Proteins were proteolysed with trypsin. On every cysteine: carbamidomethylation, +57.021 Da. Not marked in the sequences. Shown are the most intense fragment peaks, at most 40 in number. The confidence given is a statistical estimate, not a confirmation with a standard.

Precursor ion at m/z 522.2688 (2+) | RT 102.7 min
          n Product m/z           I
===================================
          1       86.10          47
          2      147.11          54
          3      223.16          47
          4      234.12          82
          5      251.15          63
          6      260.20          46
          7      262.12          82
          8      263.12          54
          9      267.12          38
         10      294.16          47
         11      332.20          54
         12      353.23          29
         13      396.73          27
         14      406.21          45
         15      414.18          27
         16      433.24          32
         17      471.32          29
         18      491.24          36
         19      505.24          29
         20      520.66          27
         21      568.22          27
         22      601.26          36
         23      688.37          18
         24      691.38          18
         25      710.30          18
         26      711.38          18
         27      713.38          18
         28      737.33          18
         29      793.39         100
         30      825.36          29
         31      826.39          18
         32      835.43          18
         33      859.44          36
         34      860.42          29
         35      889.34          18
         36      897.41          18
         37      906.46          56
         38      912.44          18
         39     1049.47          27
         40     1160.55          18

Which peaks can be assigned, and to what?
ion	m/z
y(1)	147.11
y(3)	332.20
y(4)	433.24
y(7)	793.39
y(8)	906.46
b(2)	251.15
b(7)	826.39
b(8)	897.41
a(2)	223.16

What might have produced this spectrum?
1. HLSSWTNAK, confident

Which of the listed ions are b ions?
b2, b7 and b8.

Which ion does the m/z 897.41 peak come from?
The ion at m/z 897.41 is b(8), corresponding to the first 8 residues (HLSSWTNA), charge 1+.

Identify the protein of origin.
Probable nicotinate-nucleotide adenylyltransferase (nadD, O25895, Helicobacter pylori), residues 120 to 128.

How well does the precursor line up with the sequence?
The calculated m/z comes out at 522.2671, for an error of +3.3 ppm.